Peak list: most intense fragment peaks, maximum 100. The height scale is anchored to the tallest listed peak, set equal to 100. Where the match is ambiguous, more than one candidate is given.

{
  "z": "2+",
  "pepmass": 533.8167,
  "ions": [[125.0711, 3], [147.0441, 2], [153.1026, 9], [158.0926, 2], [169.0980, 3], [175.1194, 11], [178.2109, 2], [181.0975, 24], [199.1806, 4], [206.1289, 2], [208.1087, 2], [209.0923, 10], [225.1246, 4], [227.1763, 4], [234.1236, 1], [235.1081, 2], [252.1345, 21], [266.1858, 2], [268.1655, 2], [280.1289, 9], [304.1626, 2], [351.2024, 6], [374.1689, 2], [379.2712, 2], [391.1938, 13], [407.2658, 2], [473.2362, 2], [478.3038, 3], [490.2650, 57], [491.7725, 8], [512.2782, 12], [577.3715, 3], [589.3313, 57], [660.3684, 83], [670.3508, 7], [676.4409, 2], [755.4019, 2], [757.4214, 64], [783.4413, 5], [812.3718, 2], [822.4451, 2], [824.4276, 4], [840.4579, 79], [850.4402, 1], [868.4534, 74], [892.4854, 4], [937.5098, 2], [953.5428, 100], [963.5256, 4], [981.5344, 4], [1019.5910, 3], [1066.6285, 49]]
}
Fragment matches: 175.12 (y1 +R) | 304.16 (y2 +E) | 391.19 (y3 +S) | 490.27 (y4 +V) | 589.33 (y5 +V) | 660.37 (y6 +A) | 757.42 (y7 +P) | 840.46 (y8 +T[Dehydrated]) | 953.54 (y9 +I) | 227.18 (b2 +LI) | 407.27 (b4 +T[Dehydrated]P) | 478.30 (b5 +A) | 577.37 (b6 +V) | 676.44 (b7 +V) | 158.09 (y1-NH3) | 374.17 (y3-NH3) | 473.24 (y4-NH3) | 822.45 (y8-H2O) | 199.18 (a2) | 379.27 (a4) | 1066.63 (precursor) | 153.10 (int. T[Dehydrated]P-CO) | 169.10 (int. PA) | 181.10 (int. T[Dehydrated]P) | 234.12 (int. T[Dehydrated]PA-H2O) | 252.13 (int. T[Dehydrated]PA) | 268.17 (int. PAV) | 351.20 (int. T[Dehydrated]PAV)
Peptide: LIT[Dehydrated]PAVVSER
Reliability: 0.90
Formula: C48H83N13O14 | Matched intensity: 78% | Cleavages seen: 9 of 9 | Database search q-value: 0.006 | Order not shown by the fragments: none

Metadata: Species listed for the study: Spodoptera frugiperda and Trichoplusia ni. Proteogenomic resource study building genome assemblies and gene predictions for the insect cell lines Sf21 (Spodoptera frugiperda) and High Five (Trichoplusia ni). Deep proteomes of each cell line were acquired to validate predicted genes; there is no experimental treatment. Sample details: strain: High Five; material: cells; extract: tryptic peptides, high pH reversed-phase prefractionated; method: MaxQuant Andromeda peak list, HCD FTMS. Peptides were produced with trypsin as the protease. These are deconvoluted peaks, so an ion of higher charge, the precursor included, can appear at its 1+ m/z.